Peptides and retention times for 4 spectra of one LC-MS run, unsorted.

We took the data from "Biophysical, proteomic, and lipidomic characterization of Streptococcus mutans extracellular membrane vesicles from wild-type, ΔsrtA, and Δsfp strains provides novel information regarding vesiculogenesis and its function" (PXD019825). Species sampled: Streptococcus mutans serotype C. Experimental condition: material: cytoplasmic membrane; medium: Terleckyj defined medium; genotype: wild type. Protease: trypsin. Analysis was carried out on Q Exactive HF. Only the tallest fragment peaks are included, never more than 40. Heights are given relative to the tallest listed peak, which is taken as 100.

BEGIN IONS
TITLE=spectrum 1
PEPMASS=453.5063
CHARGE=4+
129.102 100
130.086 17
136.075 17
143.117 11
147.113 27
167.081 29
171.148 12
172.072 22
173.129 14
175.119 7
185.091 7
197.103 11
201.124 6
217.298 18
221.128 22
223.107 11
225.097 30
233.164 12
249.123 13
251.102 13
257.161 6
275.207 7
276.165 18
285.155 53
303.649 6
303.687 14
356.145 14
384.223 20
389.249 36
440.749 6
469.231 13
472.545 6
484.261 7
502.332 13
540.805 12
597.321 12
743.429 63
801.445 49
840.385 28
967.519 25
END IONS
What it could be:
1) NGIVVTFISHPEELKK 99%
Peak annotations: y1-H2O = 129.102, y1-NH3 = 130.086, y1 = 147.113, b2 = 172.072, a3 = 257.161, y2 = 275.207, b3 = 285.155, internal PEE = 356.145, b4 = 384.223, y7^2 = 440.749, internal PEEL = 469.231, y8^2 = 484.261, y9^2 = 540.805, internal PEELK = 597.321, y6 = 743.429, y8 = 967.519
tR = 57.2 min

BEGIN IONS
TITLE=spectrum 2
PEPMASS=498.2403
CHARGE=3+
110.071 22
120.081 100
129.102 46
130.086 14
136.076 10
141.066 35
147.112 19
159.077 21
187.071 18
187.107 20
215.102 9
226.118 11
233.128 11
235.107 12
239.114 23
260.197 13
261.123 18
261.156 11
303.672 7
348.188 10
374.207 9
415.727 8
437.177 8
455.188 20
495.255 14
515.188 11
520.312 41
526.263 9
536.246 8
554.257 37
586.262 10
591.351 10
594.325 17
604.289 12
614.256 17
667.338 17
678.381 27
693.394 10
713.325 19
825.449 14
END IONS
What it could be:
1) ADVDFDHVVFSNK 99%
Peak annotations: imm(H) = 110.071, imm(F) = 120.081, y1-H2O = 129.102, y1-NH3 = 130.086, y1 = 147.112, a2 = 159.077, b2 = 187.071, y2 = 261.156, y3 = 348.188, y7^2 = 415.727, y4 = 495.255, internal DFDH = 515.188, y5 = 594.325, y10^2 = 604.289, y6 = 693.394
Likely co-fragmented peptide: THSEVLFSAPYLK [z=3] - b2 = 239.114, y2 = 260.197, b4 = 455.188, y4 = 520.312, b5 = 554.257, y5 = 591.351, b6 = 667.338, y6 = 678.381, y7 = 825.449
tR = 61.6 min

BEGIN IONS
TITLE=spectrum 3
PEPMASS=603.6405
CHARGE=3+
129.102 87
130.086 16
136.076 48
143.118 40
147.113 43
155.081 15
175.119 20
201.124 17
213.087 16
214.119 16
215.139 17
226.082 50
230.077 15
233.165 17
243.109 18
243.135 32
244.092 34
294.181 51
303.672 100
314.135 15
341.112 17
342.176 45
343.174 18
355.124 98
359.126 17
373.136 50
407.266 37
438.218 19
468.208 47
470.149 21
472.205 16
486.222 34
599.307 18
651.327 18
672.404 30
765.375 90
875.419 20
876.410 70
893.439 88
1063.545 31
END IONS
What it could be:
1) ENELIFGIQNDELFK 99%
Peak annotations: y1-H2O = 129.102, y1-NH3 = 130.086, y1 = 147.113, internal EL-CO = 215.139, b2-H2O = 226.082, internal ND = 230.077, internal QN = 243.109, internal EL = 243.135, b2 = 244.092, y2 = 294.181, b3-H2O = 355.124, b3 = 373.136, y3 = 407.266, y7-H2O^2 = 438.218, b4-H2O = 468.208, internal NDEL = 472.205, b4 = 486.222, b5 = 599.307, y5 = 651.327, y6 = 765.375, y7-H2O = 875.419, y7-NH3 = 876.410, y7 = 893.439, y9 = 1063.545
tR = 109.0 min

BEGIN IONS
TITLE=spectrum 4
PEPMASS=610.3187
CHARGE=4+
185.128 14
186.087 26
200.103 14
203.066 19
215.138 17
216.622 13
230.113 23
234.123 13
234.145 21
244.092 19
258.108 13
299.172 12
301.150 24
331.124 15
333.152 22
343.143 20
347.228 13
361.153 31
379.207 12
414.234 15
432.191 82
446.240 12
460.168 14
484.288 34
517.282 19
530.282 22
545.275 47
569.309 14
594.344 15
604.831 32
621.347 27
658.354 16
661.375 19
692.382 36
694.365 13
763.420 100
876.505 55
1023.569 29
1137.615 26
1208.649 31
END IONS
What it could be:
1) MTQAILSDQEIANFIAAHHLSK 99%
Peak annotations: internal AI = 185.128, internal AN = 186.087, internal QA = 200.103, internal SD = 203.066, internal TQ = 230.113, y2 = 234.145, internal DQ = 244.092, internal QE = 258.108, internal IAN = 299.172, internal TQA = 301.150, internal SDQ = 331.124, b3-H2O = 343.143, y3 = 347.228, b3 = 361.153, internal TQAI = 414.234, b4 = 432.191, internal IANF = 446.240, internal SDQE = 460.168, y4 = 484.288, a5 = 517.282, b5 = 545.275, y10^2 = 569.309, y11^2 = 604.831, y5 = 621.347, b6 = 658.354, y12^2 = 661.375, y6 = 692.382, y7 = 763.420, y8 = 876.505, y9 = 1023.569, y10 = 1137.615, y11 = 1208.649
tR = 91.6 min